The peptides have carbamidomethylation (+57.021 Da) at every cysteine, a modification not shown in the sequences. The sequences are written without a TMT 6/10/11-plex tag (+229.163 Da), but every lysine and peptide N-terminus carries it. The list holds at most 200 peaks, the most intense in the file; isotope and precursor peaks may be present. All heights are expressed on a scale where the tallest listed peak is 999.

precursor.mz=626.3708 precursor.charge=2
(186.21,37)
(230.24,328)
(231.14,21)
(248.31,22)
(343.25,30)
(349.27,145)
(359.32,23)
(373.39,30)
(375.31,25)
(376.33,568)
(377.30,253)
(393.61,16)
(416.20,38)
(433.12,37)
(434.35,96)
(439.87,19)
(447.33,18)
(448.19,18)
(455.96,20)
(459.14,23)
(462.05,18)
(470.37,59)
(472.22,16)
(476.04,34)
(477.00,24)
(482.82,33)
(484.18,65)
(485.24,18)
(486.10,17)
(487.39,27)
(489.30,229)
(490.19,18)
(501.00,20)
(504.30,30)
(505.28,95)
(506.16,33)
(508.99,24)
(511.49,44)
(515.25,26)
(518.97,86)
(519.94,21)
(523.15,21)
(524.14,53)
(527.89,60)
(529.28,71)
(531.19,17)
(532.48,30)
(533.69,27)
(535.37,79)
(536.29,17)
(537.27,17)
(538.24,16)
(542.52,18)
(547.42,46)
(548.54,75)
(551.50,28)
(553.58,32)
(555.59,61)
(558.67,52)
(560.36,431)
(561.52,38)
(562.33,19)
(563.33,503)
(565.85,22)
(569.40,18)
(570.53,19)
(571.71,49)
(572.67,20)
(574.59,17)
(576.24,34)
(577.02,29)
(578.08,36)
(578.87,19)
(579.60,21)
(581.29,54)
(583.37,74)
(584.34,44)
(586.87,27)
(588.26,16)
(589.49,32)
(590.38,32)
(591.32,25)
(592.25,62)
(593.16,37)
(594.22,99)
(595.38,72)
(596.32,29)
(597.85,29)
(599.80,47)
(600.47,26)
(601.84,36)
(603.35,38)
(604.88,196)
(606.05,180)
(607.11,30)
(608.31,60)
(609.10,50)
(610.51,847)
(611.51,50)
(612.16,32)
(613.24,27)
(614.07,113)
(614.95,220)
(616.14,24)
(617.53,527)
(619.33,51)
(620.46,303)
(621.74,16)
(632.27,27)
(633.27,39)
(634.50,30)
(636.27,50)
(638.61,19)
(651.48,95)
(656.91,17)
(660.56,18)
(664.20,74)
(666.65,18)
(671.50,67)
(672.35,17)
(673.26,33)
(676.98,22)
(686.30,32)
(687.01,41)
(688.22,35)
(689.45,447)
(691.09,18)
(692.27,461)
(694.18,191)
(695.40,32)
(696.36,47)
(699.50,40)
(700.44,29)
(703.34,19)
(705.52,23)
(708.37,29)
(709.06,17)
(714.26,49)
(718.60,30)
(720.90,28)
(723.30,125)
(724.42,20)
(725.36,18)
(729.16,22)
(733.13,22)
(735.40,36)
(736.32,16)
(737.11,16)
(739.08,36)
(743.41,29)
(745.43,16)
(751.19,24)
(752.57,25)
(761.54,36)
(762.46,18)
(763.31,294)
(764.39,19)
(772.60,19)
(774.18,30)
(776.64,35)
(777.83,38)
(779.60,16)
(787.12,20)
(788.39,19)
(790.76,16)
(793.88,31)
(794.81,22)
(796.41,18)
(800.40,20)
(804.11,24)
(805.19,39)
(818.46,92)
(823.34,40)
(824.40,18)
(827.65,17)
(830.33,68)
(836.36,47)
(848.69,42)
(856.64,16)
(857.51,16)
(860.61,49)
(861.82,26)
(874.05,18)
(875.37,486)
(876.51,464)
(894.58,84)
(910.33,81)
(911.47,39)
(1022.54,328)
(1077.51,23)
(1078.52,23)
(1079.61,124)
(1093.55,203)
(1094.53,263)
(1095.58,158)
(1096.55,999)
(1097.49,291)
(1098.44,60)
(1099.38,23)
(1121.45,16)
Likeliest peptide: FGEEAIK (confidence 0.99)
Elemental formula: C52[13C]8H96N10[15N]2O16; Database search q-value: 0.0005; Organism: Paratrimastix pyriformis
Labelled peaks: a(1) 349.27, y(1) 376.33, b(2)-H2O 416.20, b(2) 434.35, y(2) 489.30, y(2) 13C 490.19, a(3) 535.37, y(3) 560.36, y(3) 13C 561.52, b(3) 563.33, precursor-H2O++ 617.53, y(4) 689.45, b(4) 692.27, b(5) 763.31, b(5) 13C 764.39, y(5) 818.46, y(6) 875.37

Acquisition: The sample originates from Paratrimastix pyriformis. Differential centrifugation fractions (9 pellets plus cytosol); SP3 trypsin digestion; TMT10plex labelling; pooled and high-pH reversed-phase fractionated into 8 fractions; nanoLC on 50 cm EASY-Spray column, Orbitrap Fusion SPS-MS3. Sample conditions: material: cells; tmt channels: differential centrifugation subcellular fractions (LOPIT). Digest: trypsin. Acquisition: CID on Orbitrap Fusion. MS2 resolution: low (0.5 m/z tolerance).